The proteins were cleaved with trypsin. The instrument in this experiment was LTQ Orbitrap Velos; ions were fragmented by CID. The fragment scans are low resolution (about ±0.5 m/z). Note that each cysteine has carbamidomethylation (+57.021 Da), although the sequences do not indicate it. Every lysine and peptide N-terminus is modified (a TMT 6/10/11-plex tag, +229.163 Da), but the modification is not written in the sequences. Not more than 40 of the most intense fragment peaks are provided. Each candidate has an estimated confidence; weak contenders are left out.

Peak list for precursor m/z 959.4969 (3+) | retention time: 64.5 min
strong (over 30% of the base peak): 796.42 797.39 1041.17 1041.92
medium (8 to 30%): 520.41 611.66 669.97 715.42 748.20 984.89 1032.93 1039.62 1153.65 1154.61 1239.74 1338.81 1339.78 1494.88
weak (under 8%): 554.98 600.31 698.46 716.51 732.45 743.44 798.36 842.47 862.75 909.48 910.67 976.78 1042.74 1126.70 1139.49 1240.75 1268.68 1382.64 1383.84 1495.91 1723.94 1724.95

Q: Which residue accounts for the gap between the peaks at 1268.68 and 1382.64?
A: The peaks are 113.96 apart, matching asparagine (N) with residue mass 114.04.

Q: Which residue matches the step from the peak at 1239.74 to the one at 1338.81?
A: The distance between the peaks is 99.07, which fits the residue mass of valine (V), 99.07.

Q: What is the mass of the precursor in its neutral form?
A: 2875.469 Da, calculated as (m/z − 1.00728) × 3.

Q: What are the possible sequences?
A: AAQTNPNISIVGVNDPFIPVDYM(ox)R - 99%

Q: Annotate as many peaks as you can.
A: b8++ 520.41 | y4 600.31 | b11++ 669.97 | b5 715.42 | b5 M+1 716.51 | y12-H2O++ 732.45 | b13++ 748.20 | y6 796.42 | y6 M+1 797.39 | b15++ 862.75 | b17++ 984.89 | y18++ 1032.93 | b8 1039.62 | b18++ 1041.17 | b9 1126.70 | y9 1153.65 | y9 M+1 1154.61 | b10 1239.74 | b10 M+1 1240.75 | y10 1268.68 | b11 1338.81 | b11 M+1 1339.78 | y11 1382.64 | b13 1494.88 | b13 M+1 1495.91 | b15 1723.94 | b15 M+1 1724.95

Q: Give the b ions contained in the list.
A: b5, b8, b9, b10, b11, b13, b15, b17 and b18.